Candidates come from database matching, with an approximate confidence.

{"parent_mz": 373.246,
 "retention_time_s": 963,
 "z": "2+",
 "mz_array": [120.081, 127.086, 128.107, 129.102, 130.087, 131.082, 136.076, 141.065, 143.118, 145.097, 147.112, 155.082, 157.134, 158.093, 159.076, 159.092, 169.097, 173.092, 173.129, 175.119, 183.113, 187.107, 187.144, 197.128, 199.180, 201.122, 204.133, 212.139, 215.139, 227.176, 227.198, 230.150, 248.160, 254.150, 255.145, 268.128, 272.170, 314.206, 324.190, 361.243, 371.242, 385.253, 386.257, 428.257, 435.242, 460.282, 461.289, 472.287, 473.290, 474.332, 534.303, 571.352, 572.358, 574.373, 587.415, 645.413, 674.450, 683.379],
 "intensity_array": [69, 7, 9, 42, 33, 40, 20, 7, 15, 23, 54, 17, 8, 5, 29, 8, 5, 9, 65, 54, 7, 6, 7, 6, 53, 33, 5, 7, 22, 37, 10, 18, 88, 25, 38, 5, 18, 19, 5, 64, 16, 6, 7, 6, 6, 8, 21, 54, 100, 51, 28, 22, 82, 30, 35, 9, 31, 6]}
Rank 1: ASLILTK
Certainty: tentative
Alternative assignments: ASILLTK (tentative)
These differ only by I and L, which have the same mass.
Annotation, taking the likeliest candidate: y2 (248.160), y3 (361.243), y1 (147.112), y4 (474.332), y1-H2O (129.102), a2 (131.082), y5 (587.415), y1-NH3 (130.087), y6 (674.450), b2 (159.076), b3-H2O (254.150), int(SLI) (314.206), y2-H2O (230.150), b2-H2O (141.065)

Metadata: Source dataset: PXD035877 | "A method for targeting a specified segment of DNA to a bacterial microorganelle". Sample origin: Escherichia coli. The protease used was trypsin. The fragmentation method was HCD.